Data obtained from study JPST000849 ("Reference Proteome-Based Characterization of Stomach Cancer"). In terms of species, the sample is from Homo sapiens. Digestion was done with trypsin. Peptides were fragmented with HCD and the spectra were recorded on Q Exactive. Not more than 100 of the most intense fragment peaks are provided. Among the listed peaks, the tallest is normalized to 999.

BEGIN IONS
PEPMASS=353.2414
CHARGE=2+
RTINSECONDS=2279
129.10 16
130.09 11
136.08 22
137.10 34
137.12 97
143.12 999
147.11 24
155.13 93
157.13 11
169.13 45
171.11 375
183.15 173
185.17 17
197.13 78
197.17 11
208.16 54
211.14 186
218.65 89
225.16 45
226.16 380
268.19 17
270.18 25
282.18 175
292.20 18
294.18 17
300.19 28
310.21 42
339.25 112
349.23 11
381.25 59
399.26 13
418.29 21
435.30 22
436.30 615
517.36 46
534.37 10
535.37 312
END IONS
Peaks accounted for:
mz,ion
137.12,y1-H2O
143.12,a2
155.13,y1
169.13,int. VP-CO
171.11,b2
183.15,int. PL-CO
197.13,int. VP
208.16,y2-H2O
211.14,int. PL
218.65,y4²⁺
226.16,y2
268.19,y5²⁺
270.18,b3
282.18,int. PLA
310.21,int. IVP
339.25,y3
381.25,int. VPLA
418.29,y4-H2O
436.30,y4
535.37,y5
Match: GIVPLAK[+8.0142] (99%)
Elemental formula: C27[13C]6H60N6[15N]2O8
Precursor error: +0.9 ppm
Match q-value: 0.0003
Observed mass: 704.468 Da
Stretches of unproven order: G1-I2